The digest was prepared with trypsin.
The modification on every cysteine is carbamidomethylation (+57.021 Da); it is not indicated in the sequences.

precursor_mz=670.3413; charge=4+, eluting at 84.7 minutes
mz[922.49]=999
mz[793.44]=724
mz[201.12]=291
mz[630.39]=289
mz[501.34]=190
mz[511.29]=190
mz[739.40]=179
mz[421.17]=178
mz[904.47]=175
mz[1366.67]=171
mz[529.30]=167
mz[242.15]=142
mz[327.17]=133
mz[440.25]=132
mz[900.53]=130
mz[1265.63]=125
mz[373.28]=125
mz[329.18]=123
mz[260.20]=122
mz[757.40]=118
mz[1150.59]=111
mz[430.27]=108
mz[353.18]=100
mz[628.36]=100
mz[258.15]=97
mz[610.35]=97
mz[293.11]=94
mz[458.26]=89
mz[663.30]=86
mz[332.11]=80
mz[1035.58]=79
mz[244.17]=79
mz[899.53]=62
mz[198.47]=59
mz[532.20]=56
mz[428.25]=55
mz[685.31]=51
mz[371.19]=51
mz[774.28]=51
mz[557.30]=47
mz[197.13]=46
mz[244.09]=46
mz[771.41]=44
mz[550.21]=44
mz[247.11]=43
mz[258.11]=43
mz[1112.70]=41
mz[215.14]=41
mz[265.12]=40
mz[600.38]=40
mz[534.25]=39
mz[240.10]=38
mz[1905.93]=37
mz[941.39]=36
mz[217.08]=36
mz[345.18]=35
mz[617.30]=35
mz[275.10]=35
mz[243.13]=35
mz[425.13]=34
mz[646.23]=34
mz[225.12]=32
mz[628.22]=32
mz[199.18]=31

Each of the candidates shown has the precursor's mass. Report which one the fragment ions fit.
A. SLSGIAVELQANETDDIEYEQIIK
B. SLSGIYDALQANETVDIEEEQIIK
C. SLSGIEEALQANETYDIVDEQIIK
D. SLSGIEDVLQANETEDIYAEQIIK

Option A. Matching b and y ions: 16 for A, 7 for B, 7 for C and 7 for D.

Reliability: 99%
Matched peaks:
| m/z | ion |
|---|---|
| 260.20 | y2+ |
| 373.28 | y3+ |
| 501.34 | y4+ |
| 630.39 | y5+ |
| 793.44 | y6+ |
| 922.49 | y7+ |
| 1035.58 | y8+ |
| 1150.59 | y9+ |
| 1265.63 | y10+ |
| 1366.67 | y11+ |
| 201.12 | b2+ |
| 345.18 | b4+ |
| 458.26 | b5+ |
| 529.30 | b6+ |
| 628.36 | b7+ |
| 757.40 | b8+ |
| 904.47 | y7-H2O+ |
| 327.17 | b4-H2O+ |
| 440.25 | b5-H2O+ |
| 511.29 | b6-H2O+ |
| 610.35 | b7-H2O+ |
| 739.40 | b8-H2O+ |
| 430.27 | a5+ |
| 215.14 | int(EL-CO) |
| 217.08 | int(TD) |
| 225.12 | int(EL-H2O) |
| 240.10 | int(EQ-H2O) |
| 242.15 | int(LQ) |
| 243.13 | int(EL) |
| 244.09 | int(NE) |
| 258.11 | int(EQ) |
| 258.15 | int(LSG) |
| 265.12 | int(EY-CO) |
| 275.10 | int(EY-H2O) |
| 293.11 | int(EY) |
| 329.18 | int(SGIA) |
| 332.11 | int(TDD) |
| 353.18 | int(ELQ-H2O) |
| 371.19 | int(ELQ) |
| 421.17 | int(YEQ) |
| 534.25 | int(YEQI) |
| 550.21 | int(EYEQ) |